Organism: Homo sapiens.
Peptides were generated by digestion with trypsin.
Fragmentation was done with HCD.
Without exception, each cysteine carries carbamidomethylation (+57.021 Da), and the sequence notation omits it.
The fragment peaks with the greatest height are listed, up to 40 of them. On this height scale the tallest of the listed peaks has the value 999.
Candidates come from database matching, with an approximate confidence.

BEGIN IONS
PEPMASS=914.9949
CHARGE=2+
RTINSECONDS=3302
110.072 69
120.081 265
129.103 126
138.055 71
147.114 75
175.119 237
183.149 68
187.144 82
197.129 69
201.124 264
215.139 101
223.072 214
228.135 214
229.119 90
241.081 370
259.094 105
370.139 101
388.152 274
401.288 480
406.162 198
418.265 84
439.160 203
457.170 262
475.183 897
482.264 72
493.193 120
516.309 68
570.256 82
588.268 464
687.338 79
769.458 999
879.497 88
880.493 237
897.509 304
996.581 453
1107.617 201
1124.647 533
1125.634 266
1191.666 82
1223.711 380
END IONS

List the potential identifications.
[+42.0106]-ESFSLVQVQPGVDIIR (secure, 99%)

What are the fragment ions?
769.458 y7 | 475.183 b4-H2O | 1124.647 y10 | 401.288 y3 | 588.268 b5-H2O | 996.581 y9 | 1223.711 y11 | 241.081 b2-H2O | 897.509 y8 | 388.152 b3-H2O | 120.081 imm(F) | 201.124 internal-SL | 880.493 y8-NH3 | 175.119 y1 | 228.135 internal-VQ | 1107.617 y10-NH3 | 406.162 b3 | 493.193 b4 | 259.094 b2 | 229.119 internal-DI | 879.497 y8-H2O | 687.338 b6-H2O | 482.264 internal-PGVDI | 516.309 y4

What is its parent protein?
Large proline-rich protein BAG6 (BAG6, P46379), residues 821 to 836.